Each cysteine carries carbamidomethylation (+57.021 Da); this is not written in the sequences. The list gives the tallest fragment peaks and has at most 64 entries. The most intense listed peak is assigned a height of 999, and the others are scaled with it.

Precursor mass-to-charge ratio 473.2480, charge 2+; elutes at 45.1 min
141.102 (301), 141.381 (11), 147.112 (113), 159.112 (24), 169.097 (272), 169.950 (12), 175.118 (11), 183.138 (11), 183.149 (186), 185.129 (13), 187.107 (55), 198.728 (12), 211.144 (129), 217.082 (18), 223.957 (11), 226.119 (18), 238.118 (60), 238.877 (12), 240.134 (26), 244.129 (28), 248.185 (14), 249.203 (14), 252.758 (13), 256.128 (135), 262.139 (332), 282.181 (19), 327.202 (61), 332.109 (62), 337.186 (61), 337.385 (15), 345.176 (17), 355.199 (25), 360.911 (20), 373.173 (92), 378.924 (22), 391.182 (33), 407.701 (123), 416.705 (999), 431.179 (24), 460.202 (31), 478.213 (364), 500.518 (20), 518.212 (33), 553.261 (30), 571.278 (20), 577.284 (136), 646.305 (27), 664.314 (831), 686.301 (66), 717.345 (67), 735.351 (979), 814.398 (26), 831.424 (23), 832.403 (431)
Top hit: LPASVSEDK (almost certain)
Modifications: none
Chemical formula: C40H68N10O16
Theoretical neutral mass: 944.4815 Da
Bond coverage: 8 of 8
Protein's organism: Bdellovibrio bacteriovorus
Order not shown by the fragments: none
What each peak is: 147.112 y1, 262.139 y2, 391.182 y3, 478.213 y4, 577.284 y5, 664.314 y6, 735.351 y7, 832.403 y8, 416.705 y8++, 211.144 b2, 282.181 b3, 244.129 y2-H2O, 373.173 y3-H2O, 460.202 y4-H2O, 646.305 y6-H2O, 717.345 y7-H2O, 814.398 y8-H2O, 407.701 y8-H2O++, 183.149 a2, 141.102 PA-CO internal, 159.112 SV-CO internal, 169.097 PA internal, 187.107 SV internal, 217.082 SE internal, 238.118 PAS-H2O internal, 256.128 PAS internal, 332.109 SED internal, 345.176 ASVS internal, 355.199 PASV internal, 431.179 VSED internal

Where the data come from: Sample conditions: organism: Bdellovibrio bacteriovorus; material: cells; extract: whole cell extract; method: Q Exactive, HCD, 120 min gradient. The peptides result from digestion with trypsin. The technique used to fragment the peptides was HCD.